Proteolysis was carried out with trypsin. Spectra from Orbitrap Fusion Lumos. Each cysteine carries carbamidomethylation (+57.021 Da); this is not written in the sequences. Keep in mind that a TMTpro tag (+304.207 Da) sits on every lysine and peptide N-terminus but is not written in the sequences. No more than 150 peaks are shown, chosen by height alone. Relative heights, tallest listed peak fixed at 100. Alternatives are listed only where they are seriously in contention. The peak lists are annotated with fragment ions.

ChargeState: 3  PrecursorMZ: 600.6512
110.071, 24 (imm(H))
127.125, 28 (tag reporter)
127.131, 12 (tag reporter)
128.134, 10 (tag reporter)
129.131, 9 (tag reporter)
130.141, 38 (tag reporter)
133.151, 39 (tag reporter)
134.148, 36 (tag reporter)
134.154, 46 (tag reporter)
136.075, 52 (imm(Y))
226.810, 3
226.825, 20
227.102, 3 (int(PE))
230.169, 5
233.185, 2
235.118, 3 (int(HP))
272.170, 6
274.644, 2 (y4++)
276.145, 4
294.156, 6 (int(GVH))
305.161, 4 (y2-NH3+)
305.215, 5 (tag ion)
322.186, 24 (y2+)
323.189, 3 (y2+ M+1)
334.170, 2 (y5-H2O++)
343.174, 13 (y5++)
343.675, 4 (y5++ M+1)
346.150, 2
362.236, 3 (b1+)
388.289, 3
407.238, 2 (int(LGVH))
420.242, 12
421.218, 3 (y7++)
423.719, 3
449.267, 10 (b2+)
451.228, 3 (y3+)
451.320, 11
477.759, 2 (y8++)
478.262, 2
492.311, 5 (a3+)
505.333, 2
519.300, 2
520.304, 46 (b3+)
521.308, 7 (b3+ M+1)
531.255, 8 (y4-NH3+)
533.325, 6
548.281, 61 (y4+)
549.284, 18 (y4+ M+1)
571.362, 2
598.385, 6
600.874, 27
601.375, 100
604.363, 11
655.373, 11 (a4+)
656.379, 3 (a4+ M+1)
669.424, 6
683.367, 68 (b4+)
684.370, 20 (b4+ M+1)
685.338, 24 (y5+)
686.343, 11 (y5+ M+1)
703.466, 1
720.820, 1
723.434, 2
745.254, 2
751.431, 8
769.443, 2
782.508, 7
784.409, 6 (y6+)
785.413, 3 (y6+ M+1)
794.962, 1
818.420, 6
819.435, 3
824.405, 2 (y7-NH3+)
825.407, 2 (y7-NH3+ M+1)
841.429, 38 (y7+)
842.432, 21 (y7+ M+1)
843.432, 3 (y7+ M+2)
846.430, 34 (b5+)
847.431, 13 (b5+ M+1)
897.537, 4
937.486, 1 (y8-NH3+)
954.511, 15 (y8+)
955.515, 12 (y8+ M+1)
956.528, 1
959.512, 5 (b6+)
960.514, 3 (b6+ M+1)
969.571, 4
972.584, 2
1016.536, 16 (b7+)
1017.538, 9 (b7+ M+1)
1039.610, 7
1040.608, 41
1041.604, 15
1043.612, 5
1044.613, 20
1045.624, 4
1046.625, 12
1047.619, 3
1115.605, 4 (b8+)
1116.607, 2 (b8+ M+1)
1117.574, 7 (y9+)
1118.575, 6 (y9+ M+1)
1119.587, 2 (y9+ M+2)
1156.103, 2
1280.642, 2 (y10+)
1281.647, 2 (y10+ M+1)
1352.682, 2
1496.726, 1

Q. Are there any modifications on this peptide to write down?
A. No modifications to list.

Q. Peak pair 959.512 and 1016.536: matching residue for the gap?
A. Gap of 57.024 observed, consistent with residue mass 57.021 for glycine (G).

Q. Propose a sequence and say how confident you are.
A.
- GSAYYLGVHPEFR	0.99